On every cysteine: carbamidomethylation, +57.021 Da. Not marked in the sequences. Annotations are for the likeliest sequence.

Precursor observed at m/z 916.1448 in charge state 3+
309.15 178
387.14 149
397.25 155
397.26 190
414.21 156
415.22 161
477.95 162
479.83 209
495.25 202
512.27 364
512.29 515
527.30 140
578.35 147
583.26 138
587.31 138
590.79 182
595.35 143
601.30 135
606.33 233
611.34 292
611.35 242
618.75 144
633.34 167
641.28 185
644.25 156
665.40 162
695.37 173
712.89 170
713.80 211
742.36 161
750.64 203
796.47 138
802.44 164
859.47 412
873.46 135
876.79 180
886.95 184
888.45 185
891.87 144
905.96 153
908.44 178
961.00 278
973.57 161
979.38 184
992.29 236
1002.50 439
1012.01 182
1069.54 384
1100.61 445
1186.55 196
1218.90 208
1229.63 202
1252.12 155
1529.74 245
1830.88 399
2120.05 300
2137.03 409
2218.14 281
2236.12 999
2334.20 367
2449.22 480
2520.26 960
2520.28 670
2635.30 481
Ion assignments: b5 at 512.29, y9 at 1100.61, y18-18^2 at 1002.50, y7 at 859.47, y21 at 2334.20, y20-17 at 2218.14, y17^2 at 961.00, b15-18 at 1529.74, b6 at 611.35, b5-17 at 495.25, y3 at 397.25
Ranking: {"NIANVVNTLDM[Oxidation]SSTAVIQYAVEHLK": "highly likely, 90%"}
Mods: oxidation on M11
Molecular formula: C119H196N32O40S
Monoisotopic mass: 2745.4007 Da
Precursor mass error: +4.3 ppm
Share of listed intensity explained: 22%
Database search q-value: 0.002
Protein: Carbonic anhydrase (D1631_01990, A0A3M7LFR2)
Protein positions: 66-90
Neutral mass: 2745.413 Da
Residues whose order the peaks leave open: N1-N4, N7-T8, L9-V16, I17-Q18, Y19-E22, H23-K25

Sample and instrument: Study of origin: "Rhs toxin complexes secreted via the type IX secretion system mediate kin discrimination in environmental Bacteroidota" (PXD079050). The sample was obtained from Chryseobacterium nematophagum. Recorded for this sample: material: culture supernatant (secreted proteins); genotype: wild type; time: overnight culture; extract: TCA precipitation. Protease: trypsin. What were the spectra measured on? timsTOF HT.